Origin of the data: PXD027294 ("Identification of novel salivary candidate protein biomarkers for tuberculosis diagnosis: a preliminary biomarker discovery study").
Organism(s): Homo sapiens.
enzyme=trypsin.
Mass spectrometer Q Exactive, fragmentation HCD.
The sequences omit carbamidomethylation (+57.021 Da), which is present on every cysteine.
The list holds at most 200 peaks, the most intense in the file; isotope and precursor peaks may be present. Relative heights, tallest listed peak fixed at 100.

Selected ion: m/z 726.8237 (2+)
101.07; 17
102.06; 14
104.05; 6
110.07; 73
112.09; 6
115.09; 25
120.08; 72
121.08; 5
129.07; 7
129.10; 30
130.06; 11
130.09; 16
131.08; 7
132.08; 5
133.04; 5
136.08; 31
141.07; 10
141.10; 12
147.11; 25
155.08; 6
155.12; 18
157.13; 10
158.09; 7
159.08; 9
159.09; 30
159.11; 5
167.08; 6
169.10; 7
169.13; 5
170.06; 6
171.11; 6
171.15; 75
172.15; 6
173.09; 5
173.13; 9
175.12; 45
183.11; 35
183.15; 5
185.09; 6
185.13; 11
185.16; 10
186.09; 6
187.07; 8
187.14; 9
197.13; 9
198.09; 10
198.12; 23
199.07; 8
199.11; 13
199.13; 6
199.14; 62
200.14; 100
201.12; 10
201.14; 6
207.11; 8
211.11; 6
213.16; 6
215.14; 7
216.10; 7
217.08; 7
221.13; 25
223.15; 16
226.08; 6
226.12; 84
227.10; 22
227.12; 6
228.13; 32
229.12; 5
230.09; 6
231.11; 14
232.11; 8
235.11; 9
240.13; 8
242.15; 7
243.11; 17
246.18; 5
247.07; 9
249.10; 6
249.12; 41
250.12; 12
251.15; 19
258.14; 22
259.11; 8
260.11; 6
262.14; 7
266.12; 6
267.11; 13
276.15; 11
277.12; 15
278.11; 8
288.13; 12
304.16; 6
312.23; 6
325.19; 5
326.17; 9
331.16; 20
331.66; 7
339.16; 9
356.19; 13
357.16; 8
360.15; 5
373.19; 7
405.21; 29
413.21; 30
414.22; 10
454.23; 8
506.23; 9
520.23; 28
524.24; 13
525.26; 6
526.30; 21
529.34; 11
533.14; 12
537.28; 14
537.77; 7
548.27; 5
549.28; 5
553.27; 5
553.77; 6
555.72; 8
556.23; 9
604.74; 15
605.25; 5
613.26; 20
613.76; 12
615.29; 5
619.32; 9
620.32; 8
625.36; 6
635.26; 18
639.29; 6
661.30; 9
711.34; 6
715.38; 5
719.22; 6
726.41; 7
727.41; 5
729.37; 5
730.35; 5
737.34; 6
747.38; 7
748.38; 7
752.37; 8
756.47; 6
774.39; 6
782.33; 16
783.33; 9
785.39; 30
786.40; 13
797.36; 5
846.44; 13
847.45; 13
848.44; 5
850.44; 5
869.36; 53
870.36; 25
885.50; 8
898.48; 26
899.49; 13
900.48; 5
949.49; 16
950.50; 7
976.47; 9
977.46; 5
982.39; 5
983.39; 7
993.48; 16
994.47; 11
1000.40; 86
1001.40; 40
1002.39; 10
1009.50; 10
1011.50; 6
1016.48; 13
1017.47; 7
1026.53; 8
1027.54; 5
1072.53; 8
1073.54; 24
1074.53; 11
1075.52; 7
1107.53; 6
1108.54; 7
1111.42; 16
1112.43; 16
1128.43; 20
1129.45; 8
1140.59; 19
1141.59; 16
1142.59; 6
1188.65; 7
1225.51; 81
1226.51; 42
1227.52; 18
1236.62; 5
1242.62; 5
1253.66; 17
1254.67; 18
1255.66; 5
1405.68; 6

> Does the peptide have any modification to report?
Modifications to report: none.

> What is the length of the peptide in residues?
It contains 12 residues.

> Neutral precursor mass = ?
The expression (m/z − 1.00728) × 2 evaluates to 1451.633 Da.

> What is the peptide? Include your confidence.
NIPQMSFDDTER - firm, 99%

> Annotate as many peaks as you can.
* 101.07 = imm(Q)
* 102.06 = imm(E)
* 104.05 = imm(M)
* 112.09 = imm(R-NH3)
* 120.08 = imm(F)
* 121.08 = imm(F) iso1
* 158.09 = y1-NH3
* 175.12 = y1
* 200.14 = a2
* 201.14 = a2 iso1
* 211.11 = b2-NH3
* 228.13 = b2
* 304.16 = y2
* 325.19 = b3
* 357.16 = int. PQM
* 405.21 = y3
* 520.23 = y4
* 555.72 = y9-H2O²⁺
* 556.23 = y9-H2O²⁺ iso1
* 604.74 = y10-NH3²⁺
* 605.25 = y10-NH3²⁺ iso1
* 613.26 = y10²⁺
* 613.76 = y10²⁺ iso1
* 635.26 = y5
* 782.33 = y6
* 783.33 = y6 iso1
* 869.36 = y7
* 870.36 = y7 iso1
* 982.39 = y8-H2O
* 983.39 = y8-H2O iso1
* 1000.40 = y8
* 1001.40 = y8 iso1
* 1111.42 = y9-NH3
* 1112.43 = y9-NH3 iso1
* 1225.51 = y10
* 1226.51 = y10 iso1
* 1227.52 = y10 iso2